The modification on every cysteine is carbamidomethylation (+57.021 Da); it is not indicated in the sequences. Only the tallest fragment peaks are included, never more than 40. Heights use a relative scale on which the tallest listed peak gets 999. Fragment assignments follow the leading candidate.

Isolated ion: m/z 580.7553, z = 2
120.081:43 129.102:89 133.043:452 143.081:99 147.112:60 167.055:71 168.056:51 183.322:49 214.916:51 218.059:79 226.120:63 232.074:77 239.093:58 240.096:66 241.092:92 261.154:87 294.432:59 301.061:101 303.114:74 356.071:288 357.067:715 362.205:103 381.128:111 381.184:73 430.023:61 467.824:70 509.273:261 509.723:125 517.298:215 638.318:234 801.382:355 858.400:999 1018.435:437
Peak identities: 147.112 [y1 +K]; 261.154 [y2 +N]; 362.205 [y3 +T]; 509.273 [y4 +F]; 638.318 [y5 +E]; 801.382 [y6 +Y]; 858.400 [y7 +G]; 1018.435 [y8 +C]; 509.723 [y8++]; 143.081 [b2 +AA]; 303.114 [b3 +C]; 129.102 [y1-H2O]; 218.059 [int(CG)]; 232.074 [int(AC)]; 120.081 [Imm-F]; 133.043 [Imm-C(cam)]
Possible peptides: {"AACGYEFTNK": "near certain"}
Share of listed intensity explained: 62%
Bond coverage: 8 of 9
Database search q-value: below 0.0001
Precursor neutral mass: 1159.496 Da

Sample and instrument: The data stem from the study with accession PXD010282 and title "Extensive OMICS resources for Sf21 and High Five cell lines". Organisms in this study: Spodoptera frugiperda and Trichoplusia ni. Recorded for this sample: strain: High Five; material: cells; extract: tryptic peptides, high pH reversed-phase prefractionated; method: MaxQuant Andromeda peak list, HCD FTMS. Proteolysis: trypsin. Charge deconvolution was applied to those fragments whose charge was readable.